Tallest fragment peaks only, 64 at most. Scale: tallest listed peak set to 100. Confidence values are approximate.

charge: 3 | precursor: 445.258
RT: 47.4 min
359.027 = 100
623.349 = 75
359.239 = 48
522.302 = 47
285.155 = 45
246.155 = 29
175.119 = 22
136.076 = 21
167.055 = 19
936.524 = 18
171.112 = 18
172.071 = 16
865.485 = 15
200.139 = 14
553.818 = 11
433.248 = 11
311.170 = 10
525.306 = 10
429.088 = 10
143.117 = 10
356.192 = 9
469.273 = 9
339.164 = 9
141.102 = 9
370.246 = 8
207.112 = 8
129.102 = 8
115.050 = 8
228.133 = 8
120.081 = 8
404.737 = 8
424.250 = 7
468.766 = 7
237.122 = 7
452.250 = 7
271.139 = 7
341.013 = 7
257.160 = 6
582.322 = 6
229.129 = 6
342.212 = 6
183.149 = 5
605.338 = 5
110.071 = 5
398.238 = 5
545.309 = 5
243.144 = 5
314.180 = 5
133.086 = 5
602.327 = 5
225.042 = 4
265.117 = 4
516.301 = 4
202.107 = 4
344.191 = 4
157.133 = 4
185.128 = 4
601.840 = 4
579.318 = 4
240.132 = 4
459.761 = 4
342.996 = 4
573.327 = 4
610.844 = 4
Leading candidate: LGNLAK(gg)TYLAR (0.99)
Modifications: a diglycine remnant of ubiquitin on K6; Monoisotopic mass: 1332.7514 Da; Explained intensity: 66%; Organism: Mus musculus; Residues the ladder does not order: none
Ions assigned:
175.119 → y1+
246.155 → y2+
359.239 → y3+
522.302 → y4+
623.349 → y5+
865.485 → y6+
433.248 → y6++
936.524 → y7+
468.766 → y7++
525.306 → y8++
610.844 → y10++
171.112 → b2+
285.155 → b3+
398.238 → b4+
469.273 → b5+
229.129 → y2-NH3+
342.212 → y3-NH3+
605.338 → y5-H2O+
459.761 → y7-H2O++
516.301 → y8-H2O++
573.327 → y9-H2O++
601.840 → y10-H2O++
602.327 → y10-NH3++
452.250 → b5-NH3+
143.117 → a2+
257.160 → a3+
370.246 → a4+
157.133 → int LA-CO
172.071 → int GN
185.128 → int LA
200.139 → int NL-CO
228.133 → int NL
237.122 → int TY-CO
265.117 → int TY
314.180 → int AK(gg)
344.191 → int K(gg)T
356.192 → int GNLA
136.076 → immonium Y

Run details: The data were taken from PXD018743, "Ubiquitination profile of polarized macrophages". The sample analysed here came from Mus musculus. Experimental condition: material: macrophages; treatment: lipopolysaccharide; extract: K-ε-GG ubiquitin remnant peptide enrichment. Protein digestion was performed with trypsin. MS2 spectra: HCD, acquired on Q Exactive.